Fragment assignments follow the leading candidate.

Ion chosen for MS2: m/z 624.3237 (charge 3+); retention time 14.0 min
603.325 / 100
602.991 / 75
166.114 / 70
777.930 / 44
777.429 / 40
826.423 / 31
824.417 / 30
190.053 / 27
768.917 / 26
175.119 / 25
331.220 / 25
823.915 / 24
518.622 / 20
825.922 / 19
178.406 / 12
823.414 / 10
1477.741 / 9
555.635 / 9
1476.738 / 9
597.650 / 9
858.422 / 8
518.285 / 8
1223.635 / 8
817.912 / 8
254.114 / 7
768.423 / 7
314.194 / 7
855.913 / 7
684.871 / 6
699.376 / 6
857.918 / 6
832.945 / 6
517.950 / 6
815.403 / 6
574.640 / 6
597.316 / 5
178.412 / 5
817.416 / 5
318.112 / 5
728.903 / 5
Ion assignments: y2 2+ at 166.11; y1 at 175.12; b1 at 190.05; b2-CH4SO at 254.11; y2-NH3 at 314.19; b2 at 318.11; y2 at 331.22; y10 3+ at 518.62; precursor-CH4SO 3+ at 602.99; precursor-CH4SO 3+ M+1 at 603.33; y8-NH3 2+ at 684.87; y9 2+ at 728.90; y10-H2O 2+ at 768.42; y10-NH3 2+ at 768.92; y10 2+ at 777.43; y10 2+ M+1 at 777.93; y11-NH3 2+ at 832.95; b10-CH4SO at 1476.74; b10-CH4SO M+1 at 1477.74
Plausible peptides:
  [Acetyl]-M[Oxidation]QPASAK[TMTpro]WYDRR (good)
PTMs: acetylation on the N-terminus, oxidation on M1 and a TMTpro tag on K7
Precursor error: +0.7 ppm
Explained intensity: 69%
Cleavages seen: 5 of 11
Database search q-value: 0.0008
Organism: Homo sapiens
Order not shown by the fragments: A4-D10

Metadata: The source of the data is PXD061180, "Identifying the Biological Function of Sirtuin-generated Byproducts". Sample species: Homo sapiens. enzyme=trypsin. MS2 spectra: HCD, acquired on Orbitrap Fusion Lumos.